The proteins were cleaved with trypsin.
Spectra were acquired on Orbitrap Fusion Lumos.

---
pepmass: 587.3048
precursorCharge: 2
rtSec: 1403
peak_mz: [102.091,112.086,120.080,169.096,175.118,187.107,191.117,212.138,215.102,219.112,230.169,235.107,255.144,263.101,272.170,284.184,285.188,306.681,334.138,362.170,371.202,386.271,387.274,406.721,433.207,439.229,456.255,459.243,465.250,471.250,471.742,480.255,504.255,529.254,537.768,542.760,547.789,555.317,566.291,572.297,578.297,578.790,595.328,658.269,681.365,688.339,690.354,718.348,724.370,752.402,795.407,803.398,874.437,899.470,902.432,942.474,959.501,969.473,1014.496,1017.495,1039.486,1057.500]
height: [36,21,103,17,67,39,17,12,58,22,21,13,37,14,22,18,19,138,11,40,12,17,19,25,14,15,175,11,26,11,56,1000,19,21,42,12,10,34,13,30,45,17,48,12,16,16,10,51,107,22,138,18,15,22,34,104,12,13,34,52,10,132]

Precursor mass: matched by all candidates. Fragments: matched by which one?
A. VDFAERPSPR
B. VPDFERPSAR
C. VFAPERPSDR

(A)
Count the b and y ions that match: 14 for A, 2 for B and 2 for C.

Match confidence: 0.99
Ion assignments: Imm-R-NH3 112.086, Imm-F 120.080, y1 175.118, a2 187.107, internal FA-CO 191.117, b2 215.102, internal FA 219.112, internal DF-CO 235.107, y2-NH3 255.144, internal DF 263.101, y2 272.170, y5^2 306.681, internal DFA 334.138, b3 362.170, y6^2 371.202, y7^2 406.721, b4 433.207, y4-NH3 439.229, y4 456.255, y8-H2O^2 471.250, y8-NH3^2 471.742, y8^2 480.255, internal FAER 504.255, y9-NH3^2 529.254, y9^2 537.768, precursor-H2O^2 578.297, precursor-NH3^2 578.790, y5-NH3 595.328, a6 690.354, b6 718.348, y6-NH3 724.370, y7-NH3 795.407, a8 874.437, b8 902.432, y8-NH3 942.474, y8 959.501, y9-NH3 1057.500